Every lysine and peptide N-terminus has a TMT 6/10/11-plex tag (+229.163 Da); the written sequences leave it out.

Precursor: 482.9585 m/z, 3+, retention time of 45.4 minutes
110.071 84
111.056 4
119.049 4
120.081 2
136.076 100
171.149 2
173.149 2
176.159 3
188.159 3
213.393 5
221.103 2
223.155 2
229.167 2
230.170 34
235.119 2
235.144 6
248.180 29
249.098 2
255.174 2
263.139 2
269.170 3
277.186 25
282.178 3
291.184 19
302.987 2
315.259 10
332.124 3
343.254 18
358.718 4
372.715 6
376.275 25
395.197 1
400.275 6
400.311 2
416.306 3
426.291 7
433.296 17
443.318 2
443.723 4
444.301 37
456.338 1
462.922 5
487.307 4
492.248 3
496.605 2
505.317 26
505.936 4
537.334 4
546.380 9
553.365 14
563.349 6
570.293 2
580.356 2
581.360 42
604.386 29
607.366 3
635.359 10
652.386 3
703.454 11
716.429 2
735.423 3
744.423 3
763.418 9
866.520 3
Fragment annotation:
| m/z | ion |
|---|---|
| 110.07 | Imm-H |
| 136.08 | Imm-Y |
| 230.17 | tag ion |
| 235.14 | internal-YV-CO |
| 263.14 | internal-YV |
| 282.18 | b3-H2O++ |
| 291.18 | b3++ |
| 315.26 | a1+ |
| 343.25 | b1+ |
| 372.72 | b4++ |
| 376.28 | y1+ |
| 416.31 | a2+ |
| 426.29 | b2-H2O+ |
| 444.30 | b2+ |
| 487.31 | y2-H2O+ |
| 505.32 | y2+ |
| 553.37 | a3+ |
| 563.35 | b3-H2O+ |
| 581.36 | b3+ |
| 604.39 | y3+ |
| 703.45 | y4+ |
| 716.43 | a4+ |
| 744.42 | b4+ |
| 866.52 | y5+ |
Peptide matches:
  ITHYVVEK [0.99]
Theoretical neutral mass: 1445.8648 Da
Matched intensity: 72%
Bonds covered: 7 of 7
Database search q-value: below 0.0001
Protein's organism: Equus caballus

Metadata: The material is from Equus caballus. Protein digestion was performed with trypsin. The peptides were measured on Q Exactive HF.